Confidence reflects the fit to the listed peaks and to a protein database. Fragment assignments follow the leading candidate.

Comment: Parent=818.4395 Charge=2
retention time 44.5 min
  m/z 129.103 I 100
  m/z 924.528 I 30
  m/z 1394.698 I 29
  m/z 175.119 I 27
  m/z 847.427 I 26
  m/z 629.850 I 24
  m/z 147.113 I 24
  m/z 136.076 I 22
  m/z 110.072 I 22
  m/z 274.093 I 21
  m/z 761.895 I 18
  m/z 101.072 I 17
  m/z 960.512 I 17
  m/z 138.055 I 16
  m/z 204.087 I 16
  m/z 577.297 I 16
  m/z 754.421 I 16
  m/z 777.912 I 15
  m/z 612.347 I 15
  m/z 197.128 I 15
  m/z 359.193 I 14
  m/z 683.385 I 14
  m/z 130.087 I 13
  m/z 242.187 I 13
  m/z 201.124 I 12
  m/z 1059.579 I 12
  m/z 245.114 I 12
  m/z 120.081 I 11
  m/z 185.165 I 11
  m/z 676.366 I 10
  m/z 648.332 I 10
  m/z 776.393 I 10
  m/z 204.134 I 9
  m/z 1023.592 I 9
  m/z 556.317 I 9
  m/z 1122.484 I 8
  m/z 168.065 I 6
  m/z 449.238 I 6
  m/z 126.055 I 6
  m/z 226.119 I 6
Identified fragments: 147.113 y1; 204.134 y2; 449.238 y5; 648.332 y7; 776.393 y8; 847.427 y9; 960.512 y10; 1394.698 y14; 761.895 y15(2+); 242.187 b2; 577.297 b5; 676.366 b6; 1059.579 b10; 129.103 y1-H2O; 130.087 y1-NH3; 101.072 immonium Q; 136.076 immonium Y
Suggested sequence: IKGYDVIAQAQSGTGK - 99%
Mods: none | Chemical formula: C71H118N20O24 | Mass error: +1.0 ppm | Explained intensity: 51% | Backbone bonds with an ion: 11 of 15 | Precursor neutral mass: 1634.864 Da

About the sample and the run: Material from Homo sapiens was analysed. Conditions of this sample: material: bladder tissue; method: LC-MS/MS, Q Exactive HF. Precursor fragmentation: HCD.